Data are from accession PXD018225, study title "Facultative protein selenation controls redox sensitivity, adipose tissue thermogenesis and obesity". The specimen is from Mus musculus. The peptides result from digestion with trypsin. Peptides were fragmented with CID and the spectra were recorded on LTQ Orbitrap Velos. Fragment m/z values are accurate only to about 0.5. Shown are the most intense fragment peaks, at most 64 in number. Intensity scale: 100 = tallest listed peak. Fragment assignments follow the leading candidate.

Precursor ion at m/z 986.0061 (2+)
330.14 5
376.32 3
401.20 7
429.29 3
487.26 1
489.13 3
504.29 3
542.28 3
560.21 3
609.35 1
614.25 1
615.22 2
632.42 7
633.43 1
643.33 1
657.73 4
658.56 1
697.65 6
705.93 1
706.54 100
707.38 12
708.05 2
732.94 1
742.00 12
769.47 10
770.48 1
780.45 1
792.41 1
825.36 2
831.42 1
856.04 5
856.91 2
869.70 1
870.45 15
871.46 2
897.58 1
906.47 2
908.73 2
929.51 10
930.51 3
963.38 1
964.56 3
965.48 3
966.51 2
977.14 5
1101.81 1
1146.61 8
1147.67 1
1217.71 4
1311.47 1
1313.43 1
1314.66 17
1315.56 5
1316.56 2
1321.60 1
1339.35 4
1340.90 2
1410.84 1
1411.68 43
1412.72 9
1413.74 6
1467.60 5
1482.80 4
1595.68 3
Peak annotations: y1 +K[+229.1629] 376.32; y2 +Q 504.29; y3 +Q 632.42; y4 +H 769.47; y5 +T 870.45; y7 +YL 1146.61; y8 +A 1217.71; y9 +P 1314.66; y9(2+) 657.73; y10 +P 1411.68; y10(2+) 706.54; y11 +A 1482.80; y11(2+) 742.00; y12(2+) +C[+125.0477] 856.04; y13(2+) +F 929.51; b3 +[+42.0106]-AFC[+125.0477] 489.13; b4 +A 560.21; b7 +PPA 825.36; b12 1467.60; b13 +Q 1595.68; y6-H2O 965.48; b4-H2O 542.28; b11-H2O 1321.60; p-H2O(2+) 977.14; y3+i 633.43; y4+i 770.48; y5+i 871.46; y7+i 1147.67; y9+i 1315.56; y10+i 1412.72
Match: [+42.0106]-AFC[+125.0477]APPAYLTHQQK[+229.1629] - 0.99
PTMs: acetylation on the N-terminus, N-ethylmaleimide on C3 and a TMT 6/10/11-plex tag on K14
Formula: C88[13C]4H136N21[15N]O24S
Calculated mass: 1969.9923 Da
Mass error: +2.7 ppm
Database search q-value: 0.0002
Source protein: NADH dehydrogenase [ubiquinone] 1 beta subcomplex subunit 9 (Ndufb9, Q9CQJ8)
Location: 2-15
Neutral mass: 1969.998 Da
Stretches of unproven order: Y8-L9